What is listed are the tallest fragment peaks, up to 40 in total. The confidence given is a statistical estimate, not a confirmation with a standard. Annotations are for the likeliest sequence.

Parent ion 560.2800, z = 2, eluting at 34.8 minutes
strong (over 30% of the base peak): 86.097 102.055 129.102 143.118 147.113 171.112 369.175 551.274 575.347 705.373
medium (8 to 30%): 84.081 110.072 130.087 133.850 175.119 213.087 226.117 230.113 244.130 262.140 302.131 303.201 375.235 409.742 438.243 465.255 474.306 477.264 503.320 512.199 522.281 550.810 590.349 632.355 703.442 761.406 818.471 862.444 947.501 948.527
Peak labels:
m/z 147.113: y1 +K
m/z 303.201: y3 +GV
m/z 503.320: y5 +SI
m/z 632.355: y6 +E
m/z 761.406: y7 +E
m/z 862.444: y8 +T
m/z 129.102: y1-H2O
m/z 130.087: y1-NH3
m/z 230.113: a2
m/z 551.274: prec-H2O++
m/z 84.081: immonium K-NH3
m/z 86.097: immonium L/I
m/z 102.055: immonium E
Peptide matches:
1. QETEESIGVK 99%
Theoretical neutral mass: 1118.5455 Da; Explained intensity: 39%; Bonds covered: 6 of 9; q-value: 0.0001; Organism: Bacillus atrophaeus; Residues the ladder does not order: Q1-E2, S6-I7, G8-V9
Likely interfering peptide: GLEDKTVTVR, 2+, precursor 559.31. Ions: b2 171.112, y1 175.119, y3 375.235, y4 474.306, y5 575.347, y6 703.442, y7 818.471

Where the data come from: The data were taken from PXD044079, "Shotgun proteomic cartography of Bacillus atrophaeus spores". The sample material stems from Bacillus atrophaeus ATCC 9372. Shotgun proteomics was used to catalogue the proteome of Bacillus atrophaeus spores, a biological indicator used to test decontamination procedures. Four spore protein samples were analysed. Experimental condition: strain: ATCC 9372; material: spores; extract: SDS-PAGE single band, trypsin digest. The enzyme used for digestion was trypsin. Acquisition instrument: Q Exactive HF.